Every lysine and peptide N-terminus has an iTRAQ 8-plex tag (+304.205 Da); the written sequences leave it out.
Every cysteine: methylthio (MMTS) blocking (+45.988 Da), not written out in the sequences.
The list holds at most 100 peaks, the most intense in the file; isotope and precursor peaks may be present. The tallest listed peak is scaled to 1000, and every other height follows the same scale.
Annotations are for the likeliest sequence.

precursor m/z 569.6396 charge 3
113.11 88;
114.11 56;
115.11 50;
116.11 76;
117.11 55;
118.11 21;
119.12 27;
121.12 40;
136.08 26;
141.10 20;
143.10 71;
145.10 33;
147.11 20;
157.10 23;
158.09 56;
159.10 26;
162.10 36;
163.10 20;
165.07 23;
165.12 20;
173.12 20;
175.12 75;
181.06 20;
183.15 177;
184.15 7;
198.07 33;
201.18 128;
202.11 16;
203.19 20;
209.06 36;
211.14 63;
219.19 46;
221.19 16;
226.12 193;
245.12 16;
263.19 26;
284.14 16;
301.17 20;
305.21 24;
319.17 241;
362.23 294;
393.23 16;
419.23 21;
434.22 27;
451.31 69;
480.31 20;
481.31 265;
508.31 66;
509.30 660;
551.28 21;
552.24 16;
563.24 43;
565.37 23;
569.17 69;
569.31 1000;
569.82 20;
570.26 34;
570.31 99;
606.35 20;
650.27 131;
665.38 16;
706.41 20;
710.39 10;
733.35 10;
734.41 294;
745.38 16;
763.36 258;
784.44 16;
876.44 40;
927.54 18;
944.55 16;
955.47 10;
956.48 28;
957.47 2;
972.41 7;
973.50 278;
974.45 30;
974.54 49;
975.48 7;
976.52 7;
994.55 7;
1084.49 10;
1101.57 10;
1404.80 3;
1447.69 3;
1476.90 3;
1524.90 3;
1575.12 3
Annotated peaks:
175.12  y_1 +R
319.17  y_3 +GS
563.24  y_5 +ED
650.27  y_6 +S
763.36  y_7 +L
876.44  y_8 +I
973.50  y_9 +P
1101.57  y_10 +Q
551.28  y_10(2+)
362.23  b_1 +G
509.30  b_2 +F
606.35  b_3 +P
734.41  b_4 +Q
944.55  b_6 +PI
245.12  y_2-NH3
301.17  y_3-H2O
955.47  y_9-H2O
956.48  y_9-NH3
927.54  b_6-NH3
481.31  a_2
183.15  internal-PI-CO
211.14  internal-PI
226.12  internal-PQ
305.21  whole tag
113.11  reporter
114.11  reporter
115.11  reporter
116.11  reporter
117.11  reporter
118.11  reporter
119.12  reporter
121.12  reporter
184.15  internal-PI-CO+i
Call: GFPQPILSEDGSR, very high, 99%
Modified residues: only the fixed ones | Calculated mass: 1705.8942 Da | Precursor mass error: +1.6 ppm | Share of listed intensity explained: 60% | Bonds covered: 10 of 12 | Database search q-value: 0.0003 | Protein match: Myoferlin (MYOF, Q9NZM1) | Protein positions: 1685-1697 | Species: Homo sapiens | Neutral mass: 1705.897 Da | Residues whose order the peaks leave open: E9-D10, G11-S12

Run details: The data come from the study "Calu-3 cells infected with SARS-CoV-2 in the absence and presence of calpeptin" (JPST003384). Sample from Homo sapiens. Recorded for this sample: strain: Calu-3; material: cells. Cleaved with trypsin. Instrument of acquisition: TripleTOF 5600.